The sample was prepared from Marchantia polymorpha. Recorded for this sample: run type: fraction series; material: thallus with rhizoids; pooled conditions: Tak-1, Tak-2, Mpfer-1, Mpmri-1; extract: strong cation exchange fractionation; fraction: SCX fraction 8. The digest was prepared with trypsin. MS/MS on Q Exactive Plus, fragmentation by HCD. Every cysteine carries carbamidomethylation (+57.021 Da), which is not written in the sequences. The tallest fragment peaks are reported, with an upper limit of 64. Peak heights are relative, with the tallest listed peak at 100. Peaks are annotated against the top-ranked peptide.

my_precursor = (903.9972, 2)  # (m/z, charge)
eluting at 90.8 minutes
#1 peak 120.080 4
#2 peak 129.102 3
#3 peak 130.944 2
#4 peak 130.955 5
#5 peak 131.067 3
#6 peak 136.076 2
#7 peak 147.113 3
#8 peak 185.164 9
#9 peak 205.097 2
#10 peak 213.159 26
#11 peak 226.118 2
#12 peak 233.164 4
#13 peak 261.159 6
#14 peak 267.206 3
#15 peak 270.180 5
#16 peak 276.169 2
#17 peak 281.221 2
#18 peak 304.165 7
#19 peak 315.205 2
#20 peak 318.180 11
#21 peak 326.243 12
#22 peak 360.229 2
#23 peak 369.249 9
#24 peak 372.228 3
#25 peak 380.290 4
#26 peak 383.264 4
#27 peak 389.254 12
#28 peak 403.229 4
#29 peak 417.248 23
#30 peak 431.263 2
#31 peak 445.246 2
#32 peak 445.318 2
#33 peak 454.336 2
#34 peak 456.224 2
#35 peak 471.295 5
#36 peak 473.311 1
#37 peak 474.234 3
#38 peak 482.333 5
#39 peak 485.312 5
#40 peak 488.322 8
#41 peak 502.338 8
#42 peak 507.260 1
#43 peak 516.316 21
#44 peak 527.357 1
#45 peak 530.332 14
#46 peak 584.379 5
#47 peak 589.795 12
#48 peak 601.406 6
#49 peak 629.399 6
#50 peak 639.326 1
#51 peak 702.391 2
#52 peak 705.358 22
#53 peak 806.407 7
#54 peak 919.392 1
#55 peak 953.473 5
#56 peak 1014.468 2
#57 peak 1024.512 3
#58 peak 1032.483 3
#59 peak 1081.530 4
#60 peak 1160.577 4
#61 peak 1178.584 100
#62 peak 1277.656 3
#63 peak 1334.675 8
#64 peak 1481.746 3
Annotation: 147.113 is y1 | 507.260 is y4 | 705.358 is y6 | 806.407 is y7 | 953.473 is y8 | 1024.512 is y9 | 1081.530 is y10 | 1178.584 is y11 | 589.795 is y11(2+) | 1277.656 is y12 | 639.326 is y12(2+) | 1334.675 is y13 | 1481.746 is y14 | 213.159 is b2 | 326.243 is b3 | 473.311 is b4 | 530.332 is b5 | 629.399 is b6 | 129.102 is y1-18 | 1160.577 is y11-18 | 185.164 is a2 | 445.318 is a4 | 502.338 is a5 | 601.406 is a6 | 205.097 is internal FG | 226.118 is internal PGA | 233.164 is internal LF-28 | 261.159 is internal LF | 304.165 is internal FGV | 318.180 is internal LFG | 360.229 is internal VLF | 417.248 is internal VLFG | 474.234 is internal PGAFT | 120.080 is imm F
Candidate sequences:
1) IVLFGVPGAFTPTCSIK: high
Mods: only the fixed ones; Molecular formula: C85H135N19O22S; Calculated mass: 1805.9750 Da; Precursor error: +2.7 ppm; Share of listed intensity explained: 72%; Precursor neutral mass: 1805.980 Da